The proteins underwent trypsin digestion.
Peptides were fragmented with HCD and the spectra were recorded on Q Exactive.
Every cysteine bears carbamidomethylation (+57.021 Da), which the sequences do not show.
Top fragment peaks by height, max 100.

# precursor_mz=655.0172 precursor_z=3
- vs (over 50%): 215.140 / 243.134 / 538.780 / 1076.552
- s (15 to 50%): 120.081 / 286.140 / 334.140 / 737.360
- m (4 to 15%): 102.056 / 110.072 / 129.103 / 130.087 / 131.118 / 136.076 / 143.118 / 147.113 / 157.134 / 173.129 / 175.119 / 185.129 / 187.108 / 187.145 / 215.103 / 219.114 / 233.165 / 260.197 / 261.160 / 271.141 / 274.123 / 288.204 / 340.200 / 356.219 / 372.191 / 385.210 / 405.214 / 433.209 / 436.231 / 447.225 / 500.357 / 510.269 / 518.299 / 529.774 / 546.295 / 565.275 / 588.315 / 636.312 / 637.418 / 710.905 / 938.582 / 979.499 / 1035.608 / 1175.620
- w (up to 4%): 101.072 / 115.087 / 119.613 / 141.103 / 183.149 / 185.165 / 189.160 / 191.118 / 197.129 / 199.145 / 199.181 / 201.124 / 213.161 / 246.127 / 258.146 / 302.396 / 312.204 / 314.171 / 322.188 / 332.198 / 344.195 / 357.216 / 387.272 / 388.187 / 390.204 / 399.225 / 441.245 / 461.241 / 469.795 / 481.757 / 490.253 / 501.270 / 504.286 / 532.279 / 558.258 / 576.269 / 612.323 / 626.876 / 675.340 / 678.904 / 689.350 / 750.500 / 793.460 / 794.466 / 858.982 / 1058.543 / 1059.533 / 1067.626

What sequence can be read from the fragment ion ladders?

A neutral mass of 1962.030 Da follows from the precursor at m/z 655.0172 with charge 3+.

y series, C-terminal residue first, counted from water plus a proton (19.018):
y1 175.119: +156.101 = R
y2 322.188: +147.069 = F
y3 436.231: +114.043 = N
y4 565.275: +129.044 = E
y5 636.312: +71.037 = A
y6 737.360: +101.048 = T
y(n) 979.499: +242.139 = tentatively E + L/I, or K + N, order unknown
y(n) 1076.552: +97.053 = P
y(n) 1175.620: +99.068 = V
From the last y ion to the intact peptide (MH+): 787.42 = an unresolved gap

The b ions, taken from the N-terminus, build up from a proton (1.007):
b2 243.134: +242.127 = tentatively E + L/I, or K + N, order unknown
b3 356.219: +113.085 = L/I
b(n) 689.350: +333.131 = tentatively F + W, or M(+15.99) + W, order unknown

The complement of y 1175.620 lies 99.07 from b 689.350: V

These steps get as far as [242.127 Da]L[333.131 Da]VVP[242.139 Da]TAENFR, leaving the gaps open. L = Leu or Ile.

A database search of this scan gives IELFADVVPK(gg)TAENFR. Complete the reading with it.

- IE: calculated 242.127, observed 242.127
- FAD: calculated 333.132, observed 333.131
- K(gg): calculated 242.138, observed 242.139
The whole peptide comes to 1962.021 Da, against 1962.030 measured.

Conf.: secure
Peak annotations:
m/z 102.056: imm E
m/z 120.081: imm F
m/z 175.119: y_1
m/z 187.108: DV-CO internal
m/z 191.118: FA-CO internal
m/z 197.129: VP internal
m/z 199.145: VV internal
m/z 215.103: DV internal
m/z 215.140: a_2
m/z 219.114: FA internal
m/z 233.165: LF-CO internal
m/z 243.134: b_2
m/z 261.160: LF internal
m/z 286.140: ADV internal
m/z 312.204: PK(gg)-CO internal
m/z 314.171: DVV internal
m/z 322.188: y_2
m/z 332.198: LFA internal
m/z 334.140: FAD internal
m/z 340.200: PK(gg) internal
m/z 344.195: K(gg)T internal
m/z 356.219: b_3
m/z 372.191: ELF-H2O internal
m/z 385.210: ADVV internal
m/z 390.204: ELF internal
m/z 433.209: FADV internal
m/z 436.231: y_3
m/z 441.245: PK(gg)T internal
m/z 447.225: LFAD internal
m/z 461.241: ELFA internal
m/z 490.253: y_7²⁺
m/z 529.774: y_8-H2O²⁺
m/z 538.780: y_8²⁺
m/z 565.275: y_4
m/z 588.315: y_9²⁺
m/z 636.312: y_5
m/z 689.350: b_6
m/z 737.360: y_6
m/z 979.499: y_7
m/z 1058.543: y_8-H2O
m/z 1059.533: y_8-NH3
m/z 1076.552: y_8
m/z 1175.620: y_9